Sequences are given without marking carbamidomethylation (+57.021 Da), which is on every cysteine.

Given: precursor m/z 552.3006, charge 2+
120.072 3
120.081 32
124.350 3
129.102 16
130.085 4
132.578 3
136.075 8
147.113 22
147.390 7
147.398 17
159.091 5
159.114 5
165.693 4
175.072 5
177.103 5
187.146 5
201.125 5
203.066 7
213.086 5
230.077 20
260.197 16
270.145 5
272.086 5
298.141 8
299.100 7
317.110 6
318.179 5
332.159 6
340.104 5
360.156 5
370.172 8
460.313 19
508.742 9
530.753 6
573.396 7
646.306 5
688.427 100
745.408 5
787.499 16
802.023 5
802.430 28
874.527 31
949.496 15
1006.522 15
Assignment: GGDSVDISLLK (prob. 99%)
Modifications: none; Molecular formula: C47H82N12O18; Calculated mass: 1102.5870 Da; Precursor error: -0.3 ppm; Intensity explained: 55%; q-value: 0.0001; Species: Trichoplusia ni; Measured neutral mass: 1102.587 Da
Marked peaks:
688.427  y6
874.527  y8
147.113  y1
230.077  b3
460.313  y4
129.102  y1-H2O
787.499  y7
260.197  y2
299.100  b4-H2O
203.066  internal DS
573.396  y5
317.110  b4
201.125  internal IS
175.072  internal DS-CO
130.085  y1-NH3

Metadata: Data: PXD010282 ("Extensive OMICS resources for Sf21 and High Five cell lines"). Organisms in this study: Spodoptera frugiperda and Trichoplusia ni. Recorded for this sample: strain: High Five; material: cells; extract: tryptic peptides, high pH reversed-phase prefractionated; method: MaxQuant Andromeda peak list, HCD FTMS. The sample was digested using trypsin. Processing: isotope clusters collapsed and converted to charge 1; other peaks left as measured.